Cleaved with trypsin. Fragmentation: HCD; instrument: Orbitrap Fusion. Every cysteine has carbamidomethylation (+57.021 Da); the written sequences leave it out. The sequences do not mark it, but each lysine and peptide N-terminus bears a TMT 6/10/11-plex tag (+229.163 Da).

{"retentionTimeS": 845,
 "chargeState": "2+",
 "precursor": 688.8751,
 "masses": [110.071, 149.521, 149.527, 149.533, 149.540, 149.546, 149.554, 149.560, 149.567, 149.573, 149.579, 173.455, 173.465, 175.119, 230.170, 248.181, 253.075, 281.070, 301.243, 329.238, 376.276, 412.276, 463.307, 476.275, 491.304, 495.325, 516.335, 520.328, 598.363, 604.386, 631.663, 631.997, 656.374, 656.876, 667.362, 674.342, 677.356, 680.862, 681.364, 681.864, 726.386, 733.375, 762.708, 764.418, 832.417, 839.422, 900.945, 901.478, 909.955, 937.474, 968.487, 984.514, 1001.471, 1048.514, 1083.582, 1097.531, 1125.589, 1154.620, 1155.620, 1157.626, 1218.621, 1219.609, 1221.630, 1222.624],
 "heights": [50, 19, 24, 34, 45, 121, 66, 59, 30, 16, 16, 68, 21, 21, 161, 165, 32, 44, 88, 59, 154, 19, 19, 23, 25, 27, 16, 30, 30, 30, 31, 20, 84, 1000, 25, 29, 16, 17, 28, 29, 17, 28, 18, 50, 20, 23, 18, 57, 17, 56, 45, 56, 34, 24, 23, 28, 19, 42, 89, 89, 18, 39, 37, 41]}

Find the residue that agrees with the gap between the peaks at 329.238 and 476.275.
The spacing comes out at 147.037. That corresponds to methionine (M) with oxidation, residue mass 147.035.

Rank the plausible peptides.
VM[Oxidation]HCLDK
How sure: secure, 99%
Also possible: -

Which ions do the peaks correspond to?
parent-CH4SO^2+ (656.876); intact tag (230.170); y(1) (376.276); a(1) (301.243); b(1) (329.238); y(5) (901.478); b(6)-CH4SO (937.474); y(6)-CH4SO (984.514); imm H (110.071); y(4) (764.418); b(6) (1001.471); y(3) (604.386); y(2) (491.304); y(6) (1048.514); b(2) (476.275); b(2)-CH4SO (412.276)

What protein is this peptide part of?
Cullin-3 (CUL3, Q13618), residues 248 to 254.

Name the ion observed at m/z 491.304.
That peak, m/z 491.304, is y(2): the last 2 residues (DK), charge 1+.

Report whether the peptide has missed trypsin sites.
No missed cleavages.